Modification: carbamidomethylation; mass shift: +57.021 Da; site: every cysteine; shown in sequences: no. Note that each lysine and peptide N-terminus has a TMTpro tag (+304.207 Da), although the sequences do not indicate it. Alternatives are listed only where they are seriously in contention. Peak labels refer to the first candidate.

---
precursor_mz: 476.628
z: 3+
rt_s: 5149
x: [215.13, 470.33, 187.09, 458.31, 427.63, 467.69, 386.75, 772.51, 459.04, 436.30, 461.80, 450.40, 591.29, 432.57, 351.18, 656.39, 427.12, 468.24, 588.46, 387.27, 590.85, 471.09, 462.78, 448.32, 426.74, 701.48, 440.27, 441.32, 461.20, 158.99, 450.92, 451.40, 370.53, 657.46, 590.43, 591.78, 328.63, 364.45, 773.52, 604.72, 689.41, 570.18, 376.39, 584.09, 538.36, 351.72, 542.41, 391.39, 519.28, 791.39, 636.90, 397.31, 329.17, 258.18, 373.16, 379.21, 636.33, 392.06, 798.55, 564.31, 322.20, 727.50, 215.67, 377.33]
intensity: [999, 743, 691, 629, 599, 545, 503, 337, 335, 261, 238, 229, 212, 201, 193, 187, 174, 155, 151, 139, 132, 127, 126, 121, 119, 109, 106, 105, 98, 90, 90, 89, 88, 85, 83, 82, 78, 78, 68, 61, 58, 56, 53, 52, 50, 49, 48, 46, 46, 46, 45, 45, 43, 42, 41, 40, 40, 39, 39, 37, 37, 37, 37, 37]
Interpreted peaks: y3 +PTR at 373.16; y3^2+ at 187.09; y4 +P at 470.33; y5 +W at 656.39; y5^2+ at 328.63; y6 +A at 727.50; y6^2+ at 364.45; b1 +A at 376.39; b3 +IV at 588.46; b4 +I at 701.48; b5 +A at 772.51; b5^2+ at 386.75; y2-H2O at 258.18; imm W at 158.99; y5 iso1 at 657.46; b5 iso1 at 773.52
Candidate sequences:
1) AIVIAWPPTR	firm
Modifications: only the fixed ones
Elemental formula: C62[13C]7H111N15[15N]2O15
Monoisotopic mass: 1426.8621 Da
Matched intensity: 31%
Protein match: Signal peptidase I (KY5_5782, A0A291QG76)
Position in protein: 159-168
Observed mass: 1426.862 Da

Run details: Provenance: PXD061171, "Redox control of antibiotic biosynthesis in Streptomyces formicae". Sample: Streptomyces formicae. Experimental condition: material: whole-cell biomass; medium: SFM agar; time: 5 days growth. The protease here was trypsin. Setup: Orbitrap Eclipse, CID. The fragment scans are low resolution (about ±0.5 m/z).